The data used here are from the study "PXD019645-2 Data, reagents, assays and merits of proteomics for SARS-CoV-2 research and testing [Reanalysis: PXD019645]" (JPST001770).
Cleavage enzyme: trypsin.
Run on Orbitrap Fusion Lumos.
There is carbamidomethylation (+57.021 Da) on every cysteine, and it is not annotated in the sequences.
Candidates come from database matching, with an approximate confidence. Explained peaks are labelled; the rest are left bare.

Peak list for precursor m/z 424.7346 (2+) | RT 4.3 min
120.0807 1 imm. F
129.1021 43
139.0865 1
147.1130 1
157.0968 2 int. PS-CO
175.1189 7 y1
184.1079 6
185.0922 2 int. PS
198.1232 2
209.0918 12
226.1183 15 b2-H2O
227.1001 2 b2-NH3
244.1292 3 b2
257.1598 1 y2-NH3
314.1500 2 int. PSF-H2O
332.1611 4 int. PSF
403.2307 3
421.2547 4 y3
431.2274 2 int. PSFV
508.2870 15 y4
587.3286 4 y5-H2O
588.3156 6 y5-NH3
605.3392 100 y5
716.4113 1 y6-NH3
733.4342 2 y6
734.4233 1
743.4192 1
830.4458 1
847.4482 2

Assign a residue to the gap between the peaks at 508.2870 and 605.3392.
Delta = 97.0522; match: proline (P) (residue mass 97.0528).

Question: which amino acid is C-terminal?
It is arginine (R).

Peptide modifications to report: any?
No.

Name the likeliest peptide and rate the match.
DKPSFVR - near certain, 99%

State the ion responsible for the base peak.
The signal at m/z 605.3392 is annotated y5: the last 5 residues (PSFVR), charge 1+.

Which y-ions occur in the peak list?
y1, y3, y4, y5 and y6.